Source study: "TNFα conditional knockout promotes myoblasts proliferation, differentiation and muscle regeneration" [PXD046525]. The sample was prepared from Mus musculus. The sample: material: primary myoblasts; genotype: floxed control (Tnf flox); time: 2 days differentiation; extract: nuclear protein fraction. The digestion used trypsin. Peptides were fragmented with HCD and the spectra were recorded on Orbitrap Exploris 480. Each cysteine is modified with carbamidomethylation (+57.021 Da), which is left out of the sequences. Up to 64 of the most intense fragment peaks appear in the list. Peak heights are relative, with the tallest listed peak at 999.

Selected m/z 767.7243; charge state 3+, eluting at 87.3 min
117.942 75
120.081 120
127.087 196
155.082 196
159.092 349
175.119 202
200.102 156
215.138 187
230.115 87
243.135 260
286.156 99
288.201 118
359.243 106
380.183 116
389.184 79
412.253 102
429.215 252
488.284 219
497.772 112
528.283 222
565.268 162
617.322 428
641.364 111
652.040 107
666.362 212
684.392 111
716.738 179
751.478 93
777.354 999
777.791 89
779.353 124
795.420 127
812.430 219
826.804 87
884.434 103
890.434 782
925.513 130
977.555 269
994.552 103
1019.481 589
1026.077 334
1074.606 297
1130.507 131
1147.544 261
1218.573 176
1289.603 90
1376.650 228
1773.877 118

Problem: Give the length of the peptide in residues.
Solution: The peptide has 20 residues.

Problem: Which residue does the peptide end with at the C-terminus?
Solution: R = arginine.

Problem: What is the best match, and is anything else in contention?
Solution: LEWVLGNISAAQELCEEALR
Confidence: confident
Other possibilities: -

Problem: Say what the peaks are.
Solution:
175.119	y(1)
288.201	y(2)
359.243	y(3)
488.284	y(4)
617.322	y(5)
777.354	y(6)
389.184	y(6)²⁺
890.434	y(7)
1019.481	y(8)
1147.544	y(9)
1218.573	y(10)
1289.603	y(11)
1376.650	y(12)
1773.877	y(16)
243.135	b(2)
429.215	b(3)
528.283	b(4)
641.364	b(5)
812.430	b(7)
925.513	b(8)
380.183	y(6)-H2O²⁺
1130.507	y(9)-NH3
565.268	y(9)-H2O²⁺
994.552	b(9)-H2O
215.138	a(2)
200.102	int(AQ)
230.115	int(SAA)
286.156	int(WV)
159.092	imm. W

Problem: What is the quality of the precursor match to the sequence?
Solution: m/z calculated: 767.7230. Resulting error: +1.7 ppm.